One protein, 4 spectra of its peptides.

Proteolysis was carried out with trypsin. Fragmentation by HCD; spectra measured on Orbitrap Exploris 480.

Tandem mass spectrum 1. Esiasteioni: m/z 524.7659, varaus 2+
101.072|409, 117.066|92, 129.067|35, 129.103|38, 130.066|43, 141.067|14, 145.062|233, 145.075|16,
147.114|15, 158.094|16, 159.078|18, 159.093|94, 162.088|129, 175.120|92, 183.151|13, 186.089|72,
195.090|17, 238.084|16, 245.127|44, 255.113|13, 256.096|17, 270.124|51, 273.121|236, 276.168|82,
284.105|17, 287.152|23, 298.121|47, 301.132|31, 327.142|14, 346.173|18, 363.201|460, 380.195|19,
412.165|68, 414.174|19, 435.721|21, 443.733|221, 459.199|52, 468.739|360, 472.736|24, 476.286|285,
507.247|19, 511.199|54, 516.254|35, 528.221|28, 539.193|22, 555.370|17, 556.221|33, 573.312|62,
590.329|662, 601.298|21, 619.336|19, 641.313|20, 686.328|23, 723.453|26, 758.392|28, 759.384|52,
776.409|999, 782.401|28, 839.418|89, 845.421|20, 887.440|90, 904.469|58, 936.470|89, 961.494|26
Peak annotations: 175.120 y1 +R, 276.168 y2 +T, 363.201 y3 +S, 476.286 y4 +L, 590.329 y5 +N, 776.409 y6 +W, 904.469 y7 +Q, 961.494 y8 +G, 145.062 b2 +SG, 273.121 b3 +Q, 459.199 b4 +W, 686.328 b6 +NL, 158.094 y1-NH3, 346.173 y3-NH3, 287.152 y5-NH3^2, 758.392 y6-H2O, 759.384 y6-NH3, 380.195 y6-NH3^2, 887.440 y7-NH3, 443.733 y7-H2O^2, 472.736 y8-NH3^2, 255.113 b3-H2O, 256.096 b3-NH3, 556.221 b5-NH3, 117.066 a2, 245.127 a3, 516.254 precursor-NH3^2, 186.089 GQ internal, 301.132 WN internal, 101.072 Q immonium, 159.093 W immonium
Proposed sequence: SGQWNLSTR
Reliability: 99%
Alternatives: none
Likely also present: IPGYLETEK/2 at m/z 525.28, with 147.114 y1, 619.336 y5, 782.401 y6, 839.418 y7, 936.470 y8

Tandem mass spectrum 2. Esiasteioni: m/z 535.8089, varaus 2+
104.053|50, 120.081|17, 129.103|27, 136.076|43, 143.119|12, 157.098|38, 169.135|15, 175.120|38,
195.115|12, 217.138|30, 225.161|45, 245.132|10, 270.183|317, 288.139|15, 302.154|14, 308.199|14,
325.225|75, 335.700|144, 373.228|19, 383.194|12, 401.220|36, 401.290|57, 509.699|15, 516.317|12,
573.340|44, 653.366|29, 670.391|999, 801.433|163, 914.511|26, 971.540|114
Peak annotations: 175.120 y1 +R, 401.290 y3 +LL, 516.317 y4 +D, 573.340 y5 +G, 670.391 y6 +P, 335.700 y6^2, 801.433 y7 +M, 914.511 y8 +L, 971.540 y9 +G, 157.098 b2 +VG, 270.183 b3 +L, 401.220 b4 +M, 653.366 y6-NH3, 129.103 a2, 373.228 a4, 217.138 LM-CO internal, 245.132 LM internal, 302.154 GLM internal, 383.194 PGDL internal, 104.053 M immonium
Proposed sequence: VGLMPGDLLR
Reliability: 99%
Alternatives: none

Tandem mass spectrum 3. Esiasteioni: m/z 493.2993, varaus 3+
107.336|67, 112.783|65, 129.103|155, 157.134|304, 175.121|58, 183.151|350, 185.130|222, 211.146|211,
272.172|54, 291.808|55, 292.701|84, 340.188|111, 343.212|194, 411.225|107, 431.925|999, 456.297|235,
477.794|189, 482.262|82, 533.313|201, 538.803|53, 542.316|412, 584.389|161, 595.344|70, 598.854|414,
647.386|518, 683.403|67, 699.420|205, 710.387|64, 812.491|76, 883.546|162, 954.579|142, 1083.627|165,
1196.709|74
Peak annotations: 175.121 y1 +R, 272.172 y2 +P, 343.212 y3 +A, 456.297 y4 +I, 584.389 y5 +K, 292.701 y5^2, 699.420 y6 +D, 883.546 y8 +AL, 954.579 y9 +A, 477.794 y9^2, 1083.627 y10 +E, 542.316 y10^2, 1196.709 y11 +L, 598.854 y11^2, 647.386 y12^2 +P, 431.925 y12^3, 185.130 b2 +IA, 595.344 b6, 533.313 y10-H2O^2, 157.134 a2, 183.151 PL-CO internal, 211.146 PL internal, 340.188 PLE internal, 411.225 APLE internal, 482.262 PLEAA internal
Proposed sequence: IAPLEAALDKIAPR
Reliability: 99%
Alternatives: none

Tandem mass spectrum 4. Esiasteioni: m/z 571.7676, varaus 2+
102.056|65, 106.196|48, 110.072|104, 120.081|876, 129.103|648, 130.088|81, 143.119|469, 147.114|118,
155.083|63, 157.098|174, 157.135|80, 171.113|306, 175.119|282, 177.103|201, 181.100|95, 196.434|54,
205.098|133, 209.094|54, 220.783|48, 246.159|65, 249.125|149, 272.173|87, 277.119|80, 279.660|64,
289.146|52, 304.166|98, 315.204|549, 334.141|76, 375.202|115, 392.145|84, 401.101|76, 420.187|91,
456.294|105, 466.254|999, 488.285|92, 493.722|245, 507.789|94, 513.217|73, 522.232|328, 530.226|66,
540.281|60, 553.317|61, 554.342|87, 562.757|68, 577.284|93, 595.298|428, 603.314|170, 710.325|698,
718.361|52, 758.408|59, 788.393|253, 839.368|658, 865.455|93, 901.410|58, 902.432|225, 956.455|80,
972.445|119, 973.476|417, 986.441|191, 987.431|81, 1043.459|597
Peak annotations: 175.119 y1 +R, 466.254 y4 +PGH, 595.298 y5 +E, 710.325 y6 +D, 839.368 y7 +E, 420.187 y7^2, 986.441 y8 +F, 493.722 y8^2, 1043.459 y9 +G, 522.232 y9^2, 157.098 b2 +VG, 304.166 b3 +F, 577.284 y5-H2O, 289.146 y5-H2O^2, 530.226 b5-H2O, 129.103 a2, 562.757 precursor-H2O^2, 155.083 PG internal, 177.103 GF-CO internal, 205.098 GF internal, 249.125 FE-CO internal, 277.119 FE internal, 334.141 GFE internal, 392.145 FED internal, 102.056 E immonium, 110.072 H immonium, 120.081 F immonium
Proposed sequence: VGFEDEPGHR
Reliability: 99%
Alternatives: none
Likely also present: AVANGQDIEAR/2 at m/z 572.29, with 171.113 b2, 246.159 y2, 375.202 y3, 488.285 y4, 603.314 y5, 788.393 y7, 902.432 y8, 973.476 y9

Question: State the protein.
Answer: Peptidase U32 (C3Y92_04625, A0A4P6HID1, Solidesulfovibrio carbinolicus).

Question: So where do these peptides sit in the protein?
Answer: SGQWNLSTR (321-329), VGLMPGDLLR (330-339), VGFEDEPGHR (340-349), IAPLEAALDKIAPR (394-407).

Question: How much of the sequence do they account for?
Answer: They account for 43 of the protein's 660 residues (7%).